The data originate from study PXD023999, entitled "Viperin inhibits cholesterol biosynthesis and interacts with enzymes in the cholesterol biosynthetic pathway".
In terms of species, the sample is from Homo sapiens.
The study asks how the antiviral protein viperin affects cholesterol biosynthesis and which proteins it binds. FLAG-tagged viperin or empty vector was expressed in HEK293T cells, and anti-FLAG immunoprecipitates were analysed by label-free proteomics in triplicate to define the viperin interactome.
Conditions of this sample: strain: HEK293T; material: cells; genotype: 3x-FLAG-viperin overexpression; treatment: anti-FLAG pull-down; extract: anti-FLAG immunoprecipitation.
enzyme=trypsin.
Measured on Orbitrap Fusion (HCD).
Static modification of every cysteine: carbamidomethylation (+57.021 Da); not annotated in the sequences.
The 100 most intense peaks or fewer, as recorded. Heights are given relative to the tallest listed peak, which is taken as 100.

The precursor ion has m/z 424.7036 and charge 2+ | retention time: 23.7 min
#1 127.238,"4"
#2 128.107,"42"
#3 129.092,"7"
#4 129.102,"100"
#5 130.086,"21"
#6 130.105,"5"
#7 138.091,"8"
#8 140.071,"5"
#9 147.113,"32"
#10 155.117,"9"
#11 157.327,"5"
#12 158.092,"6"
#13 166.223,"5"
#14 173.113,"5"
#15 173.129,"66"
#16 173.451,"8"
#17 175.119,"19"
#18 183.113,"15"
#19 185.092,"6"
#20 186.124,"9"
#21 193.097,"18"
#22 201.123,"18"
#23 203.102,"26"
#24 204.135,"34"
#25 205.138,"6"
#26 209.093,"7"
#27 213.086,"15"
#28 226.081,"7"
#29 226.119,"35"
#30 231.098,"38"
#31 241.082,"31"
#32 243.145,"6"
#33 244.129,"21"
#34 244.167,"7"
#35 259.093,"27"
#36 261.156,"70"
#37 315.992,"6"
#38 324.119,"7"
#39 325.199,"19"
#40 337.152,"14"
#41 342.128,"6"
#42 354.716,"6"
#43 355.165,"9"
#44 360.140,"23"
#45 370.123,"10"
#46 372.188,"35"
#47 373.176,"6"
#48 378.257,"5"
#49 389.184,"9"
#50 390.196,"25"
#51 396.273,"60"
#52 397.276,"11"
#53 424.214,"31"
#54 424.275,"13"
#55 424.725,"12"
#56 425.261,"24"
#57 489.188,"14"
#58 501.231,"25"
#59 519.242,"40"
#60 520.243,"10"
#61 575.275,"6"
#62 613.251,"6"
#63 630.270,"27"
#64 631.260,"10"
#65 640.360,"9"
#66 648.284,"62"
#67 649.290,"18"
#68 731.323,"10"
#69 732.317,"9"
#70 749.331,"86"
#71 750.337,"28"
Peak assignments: 129.102 [y1-H2O]; 749.331 [y6]; 261.156 [y2]; 173.129 [a2]; 648.284 [y5]; 519.242 [y4]; 231.098 [int. TE]; 372.188 [y3-H2O]; 147.113 [y1]; 241.082 [int. EE-H2O]; 750.337 [y6 isotope]; 630.270 [y5-H2O]; 259.093 [int. EE]; 203.102 [int. TE-CO]; 501.231 [y4-H2O]; 390.196 [y3]; 360.140 [int. TEE]; 244.129 [y2-NH3]; 130.086 [y1-NH3]; 201.123 [b2]; 649.290 [y5 isotope]; 213.086 [int. TE-H2O]; 183.113 [b2-H2O]; 631.260 [y5-NH3]; 731.323 [y6-H2O]; 520.243 [y4 isotope]; 243.145 [y2-H2O]; 373.176 [y3-NH3]; 342.128 [int. TEE-H2O]; 130.105 [y1-H2O isotope]
Best hit: VTEEENK
Reliability: firm
Alternatives: none
PTMs: none
Formula: C34H57N9O16
Calculated mass: 847.3923 Da
Precursor error: +0.4 ppm
Share of listed intensity explained: 63%
Bond coverage: 6 of 6